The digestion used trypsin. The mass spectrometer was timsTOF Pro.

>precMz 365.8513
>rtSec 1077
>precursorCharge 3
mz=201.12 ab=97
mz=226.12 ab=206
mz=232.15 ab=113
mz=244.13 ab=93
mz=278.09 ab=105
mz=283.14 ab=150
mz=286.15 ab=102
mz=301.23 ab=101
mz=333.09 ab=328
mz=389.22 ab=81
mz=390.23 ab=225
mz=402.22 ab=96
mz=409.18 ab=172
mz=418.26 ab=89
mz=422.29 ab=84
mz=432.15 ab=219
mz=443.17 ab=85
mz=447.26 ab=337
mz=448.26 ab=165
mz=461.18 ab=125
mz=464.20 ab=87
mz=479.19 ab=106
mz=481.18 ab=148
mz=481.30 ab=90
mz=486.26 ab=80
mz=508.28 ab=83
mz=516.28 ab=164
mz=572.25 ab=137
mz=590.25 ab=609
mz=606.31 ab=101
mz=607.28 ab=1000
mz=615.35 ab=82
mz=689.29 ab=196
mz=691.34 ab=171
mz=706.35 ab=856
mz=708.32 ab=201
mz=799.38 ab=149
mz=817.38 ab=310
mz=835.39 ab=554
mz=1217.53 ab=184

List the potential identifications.
FLEVC[Carbamidomethyl]GDKK (prob. 99%)

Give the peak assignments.
244.13 int DK, 333.09 int C[Carbamidomethyl]GD, 390.23 y3, 432.15 int VC[Carbamidomethyl]GD, 447.26 y4, 461.18 int C[Carbamidomethyl]GDK, 590.25 y5-17, 607.28 y5, 706.35 y6, 817.38 y7-18, 835.39 y7